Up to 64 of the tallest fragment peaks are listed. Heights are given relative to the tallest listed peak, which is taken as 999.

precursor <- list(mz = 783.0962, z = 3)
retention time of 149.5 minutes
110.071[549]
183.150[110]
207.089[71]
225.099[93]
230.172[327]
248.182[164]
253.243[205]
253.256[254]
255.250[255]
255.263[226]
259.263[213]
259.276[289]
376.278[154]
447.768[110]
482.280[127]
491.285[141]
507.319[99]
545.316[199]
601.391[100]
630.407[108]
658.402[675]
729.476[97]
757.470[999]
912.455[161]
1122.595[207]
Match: [TMT6plex]-DLSLVHSMIPLGSC[Carbamidomethyl]TMK[TMT6plex]
ID confidence: high
Close rivals: none close
Precursor error: +6.5 ppm; Intensity explained: 69%; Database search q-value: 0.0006; Protein: Glycine cleavage system P protein (MGAL_10B068987, A0A8B6EPE6); Position in protein: 156-172; Taxon: Mytilus galloprovincialis
Annotation: 757.470 -> b5, 658.402 -> b4, 110.071 -> immonium H, 230.172 -> tag ion, 1122.595 -> y8, 545.316 -> b3, 912.455 -> y6, 376.278 -> y1, 491.285 -> b7^2, 482.280 -> b7-H2O^2, 447.768 -> b6^2, 630.407 -> a4, 507.319 -> y2, 729.476 -> a5, 225.099 -> internal HS, 207.089 -> internal HS-H2O

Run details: The biological material was derived from Mytilus galloprovincialis. Experimental condition: material: oocytes; multiplexed conditions: seawater control, DMSO 1.5 M, ethylene glycol 1.5 M, each cryoprotectant with flash freezing or monitored slow freezing; fraction: 8. Proteins were cut into peptides with trypsin. Spectra from LTQ Orbitrap Elite.